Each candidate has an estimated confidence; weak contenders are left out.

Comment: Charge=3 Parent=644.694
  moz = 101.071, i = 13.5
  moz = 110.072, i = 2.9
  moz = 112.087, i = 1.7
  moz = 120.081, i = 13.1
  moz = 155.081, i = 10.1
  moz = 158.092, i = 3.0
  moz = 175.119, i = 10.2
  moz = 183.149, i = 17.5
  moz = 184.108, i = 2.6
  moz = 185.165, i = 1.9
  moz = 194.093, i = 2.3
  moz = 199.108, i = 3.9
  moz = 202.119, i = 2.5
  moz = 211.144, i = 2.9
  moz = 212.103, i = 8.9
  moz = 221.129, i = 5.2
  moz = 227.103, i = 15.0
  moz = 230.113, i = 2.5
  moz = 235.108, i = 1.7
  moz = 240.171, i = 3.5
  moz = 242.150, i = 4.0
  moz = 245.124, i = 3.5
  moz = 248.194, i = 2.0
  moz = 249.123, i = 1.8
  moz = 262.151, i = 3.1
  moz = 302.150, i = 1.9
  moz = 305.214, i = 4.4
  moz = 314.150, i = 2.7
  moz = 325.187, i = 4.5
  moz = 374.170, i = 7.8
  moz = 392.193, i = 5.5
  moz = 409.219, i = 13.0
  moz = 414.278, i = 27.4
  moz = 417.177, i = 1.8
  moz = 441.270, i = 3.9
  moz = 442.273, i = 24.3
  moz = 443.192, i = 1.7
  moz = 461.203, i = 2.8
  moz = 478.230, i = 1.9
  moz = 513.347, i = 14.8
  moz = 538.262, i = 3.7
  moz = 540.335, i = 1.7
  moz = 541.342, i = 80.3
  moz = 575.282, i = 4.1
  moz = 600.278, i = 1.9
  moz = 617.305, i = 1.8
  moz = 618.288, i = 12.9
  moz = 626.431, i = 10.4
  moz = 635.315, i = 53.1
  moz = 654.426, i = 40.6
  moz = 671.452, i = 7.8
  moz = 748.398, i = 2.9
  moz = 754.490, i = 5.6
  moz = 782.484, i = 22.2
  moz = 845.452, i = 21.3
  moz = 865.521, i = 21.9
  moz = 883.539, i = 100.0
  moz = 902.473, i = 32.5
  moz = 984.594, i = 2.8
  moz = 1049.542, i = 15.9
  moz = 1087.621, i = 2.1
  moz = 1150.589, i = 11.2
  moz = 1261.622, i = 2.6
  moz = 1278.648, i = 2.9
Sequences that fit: {"(+304.21)-HVLQTFGPIPEFSR": 0.99}
Modifications: a TMTpro tag on the N-terminus
Molecular formula: C84[13C]7H139N21[15N]2O23
Monoisotopic mass: 1931.0590 Da
Share of listed intensity explained: 93%
Bonds covered: 13 of 13
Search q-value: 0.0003
Protein: Lambda-crystallin homolog (CRYL1, Q9Y2S2)
Organism: Homo sapiens
Explained peaks: 175.119 y1, 262.151 y2, 409.219 y3, 538.262 y4, 635.315 y5, 748.398 y6, 845.452 y7, 902.473 y8, 1049.542 y9, 1150.589 y10, 1278.648 y11, 442.273 b1, 541.342 b2, 654.426 b3, 782.484 b4, 883.539 b5, 1087.621 b7, 158.092 y1-NH3, 245.124 y2-NH3, 392.193 y3-NH3, 617.305 y5-H2O, 618.288 y5-NH3, 1261.622 y11-NH3, 865.521 b5-H2O, 414.278 a1, 513.347 a2, 626.431 a3, 754.490 a4, 155.081 GP internal, 183.149 PI-CO internal, 199.108 PE-CO internal, 202.119 QT-CO internal, 211.144 PI internal, 212.103 QT-H2O internal, 221.129 TF-CO internal, 227.103 PE internal, 230.113 QT internal, 235.108 FS internal, 242.150 LQ internal, 249.123 TF internal, 302.150 FGP internal, 374.170 PEF internal, 461.203 PEFS internal, 101.071 Imm-Q, 110.072 Imm-H, 112.087 Imm-R-NH3, 120.081 Imm-F, 305.214 whole tag

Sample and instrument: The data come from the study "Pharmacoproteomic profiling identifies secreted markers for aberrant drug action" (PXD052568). Sample from Homo sapiens. Sample conditions: strain: HepaRG. The peptides come from proteins digested with trypsin.